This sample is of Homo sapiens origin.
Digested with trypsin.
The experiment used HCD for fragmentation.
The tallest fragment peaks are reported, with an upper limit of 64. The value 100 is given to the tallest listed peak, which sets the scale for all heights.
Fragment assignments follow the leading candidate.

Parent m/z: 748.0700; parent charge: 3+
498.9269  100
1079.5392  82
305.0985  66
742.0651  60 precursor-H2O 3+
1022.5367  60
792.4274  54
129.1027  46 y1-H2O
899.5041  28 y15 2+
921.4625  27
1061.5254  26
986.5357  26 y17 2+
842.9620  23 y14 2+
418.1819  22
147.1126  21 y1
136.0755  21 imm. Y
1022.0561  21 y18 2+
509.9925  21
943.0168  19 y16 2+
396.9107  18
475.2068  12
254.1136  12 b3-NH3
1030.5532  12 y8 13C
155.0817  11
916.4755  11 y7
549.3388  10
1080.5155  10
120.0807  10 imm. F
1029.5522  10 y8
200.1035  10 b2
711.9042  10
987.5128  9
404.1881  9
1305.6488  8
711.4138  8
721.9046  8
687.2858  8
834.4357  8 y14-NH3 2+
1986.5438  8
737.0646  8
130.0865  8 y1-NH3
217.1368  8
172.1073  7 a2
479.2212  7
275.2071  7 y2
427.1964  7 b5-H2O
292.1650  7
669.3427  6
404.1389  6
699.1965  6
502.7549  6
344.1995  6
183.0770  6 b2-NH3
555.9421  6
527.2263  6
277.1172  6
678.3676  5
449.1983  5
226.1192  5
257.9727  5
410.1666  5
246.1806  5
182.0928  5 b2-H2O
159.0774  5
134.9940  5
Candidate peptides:
  QAASSLQQASLKLFEMAYKK	90%
Monoisotopic mass: 2241.1827 Da | Mass error: +2.4 ppm | Measured neutral mass: 2241.188 Da